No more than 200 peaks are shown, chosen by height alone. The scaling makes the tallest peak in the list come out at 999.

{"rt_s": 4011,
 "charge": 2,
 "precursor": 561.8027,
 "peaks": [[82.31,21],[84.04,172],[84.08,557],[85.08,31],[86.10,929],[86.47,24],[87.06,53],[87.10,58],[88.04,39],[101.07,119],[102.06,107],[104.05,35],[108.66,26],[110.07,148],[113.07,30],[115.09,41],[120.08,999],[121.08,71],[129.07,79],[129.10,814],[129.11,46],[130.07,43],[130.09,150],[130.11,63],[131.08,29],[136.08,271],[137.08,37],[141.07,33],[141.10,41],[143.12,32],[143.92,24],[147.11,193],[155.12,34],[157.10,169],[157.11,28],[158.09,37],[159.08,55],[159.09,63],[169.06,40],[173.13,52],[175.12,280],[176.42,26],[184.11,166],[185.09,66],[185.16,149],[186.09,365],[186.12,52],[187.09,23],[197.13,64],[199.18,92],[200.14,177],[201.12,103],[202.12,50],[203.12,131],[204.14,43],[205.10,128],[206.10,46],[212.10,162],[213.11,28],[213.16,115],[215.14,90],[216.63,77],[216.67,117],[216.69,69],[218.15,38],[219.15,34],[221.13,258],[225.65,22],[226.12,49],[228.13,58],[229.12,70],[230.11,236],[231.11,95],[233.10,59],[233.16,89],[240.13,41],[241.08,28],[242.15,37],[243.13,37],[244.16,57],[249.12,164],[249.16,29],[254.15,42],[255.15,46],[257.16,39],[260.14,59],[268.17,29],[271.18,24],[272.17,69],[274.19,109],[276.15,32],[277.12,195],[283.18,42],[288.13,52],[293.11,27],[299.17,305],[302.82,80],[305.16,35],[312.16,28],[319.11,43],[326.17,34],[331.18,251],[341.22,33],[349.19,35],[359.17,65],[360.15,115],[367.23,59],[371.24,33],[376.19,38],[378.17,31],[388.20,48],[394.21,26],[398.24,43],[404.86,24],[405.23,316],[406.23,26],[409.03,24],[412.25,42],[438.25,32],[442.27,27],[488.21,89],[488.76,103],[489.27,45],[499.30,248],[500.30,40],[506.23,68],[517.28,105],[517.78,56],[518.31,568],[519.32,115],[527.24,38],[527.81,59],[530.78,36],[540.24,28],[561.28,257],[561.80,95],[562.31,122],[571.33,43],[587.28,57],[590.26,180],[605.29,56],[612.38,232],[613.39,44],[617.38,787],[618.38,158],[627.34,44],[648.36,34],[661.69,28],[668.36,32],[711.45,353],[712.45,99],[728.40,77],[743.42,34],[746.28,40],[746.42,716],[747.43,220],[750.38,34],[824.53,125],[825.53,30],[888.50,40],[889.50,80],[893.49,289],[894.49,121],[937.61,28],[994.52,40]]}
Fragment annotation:
175.12 → y1 +R
274.19 → y2 +V
405.23 → y3 +M
518.31 → y4 +L
617.38 → y5 +V
746.42 → y6 +E
893.49 → y7 +F
129.07 → b2 +AG
230.11 → b3 +T
506.23 → b5 +FE
605.29 → b6 +V
157.11 → y1-H2O
158.09 → y1-NH3
257.16 → y2-NH3
388.20 → y3-NH3
500.30 → y4-H2O
488.76 → y8-H2O²⁺
517.28 → y9-H2O²⁺
212.10 → b3-H2O
359.17 → b4-H2O
488.21 → b5-H2O
587.28 → b6-H2O
101.07 → a2
202.12 → a3
561.80 → prec²⁺
131.08 → internal GT-CO
141.07 → internal GT-H2O
159.08 → internal GT
185.16 → internal VL-CO
201.12 → internal EV-CO
213.16 → internal VL
221.13 → internal TF-CO
229.12 → internal EV
231.11 → internal TF-H2O
249.12 → internal TF
277.12 → internal FE
360.15 → internal TFE-H2O
376.19 → internal FEV
378.17 → internal TFE
489.27 → internal FEVL
84.04 → imm. E-H2O
86.10 → imm. L/I
102.06 → imm. E
104.05 → imm. M
120.08 → imm. F
129.11 → imm. R
87.10 → imm. L/I 13C
121.08 → imm. F 13C
213.11 → b3-H2O 13C
406.23 → y3 13C
517.78 → y9-H2O²⁺ 13C
519.32 → y4 13C
562.31 → prec²⁺ 13C
618.38 → y5 13C
747.43 → y6 13C
894.49 → y7 13C
Best hit: AGTFEVLMVR [very strong]
Calculated mass: 1121.5903 Da; Error: +0.5 ppm; Explained intensity: 50%; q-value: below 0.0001; Measured neutral mass: 1121.591 Da

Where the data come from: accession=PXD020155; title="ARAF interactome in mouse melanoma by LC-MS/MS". Taxonomy: Mus musculus. The sample: strain: NRAS-mutated mouse melanoma cells; material: cultured melanoma cells; medium: HAM F-12 with 10% fetal bovine serum; extract: anti-ARAF immunoprecipitation, on-bead tryptic digest. The enzyme used for digestion was trypsin. The mass spectrometer used was Q Exactive HF-X, with HCD as the fragmentation method.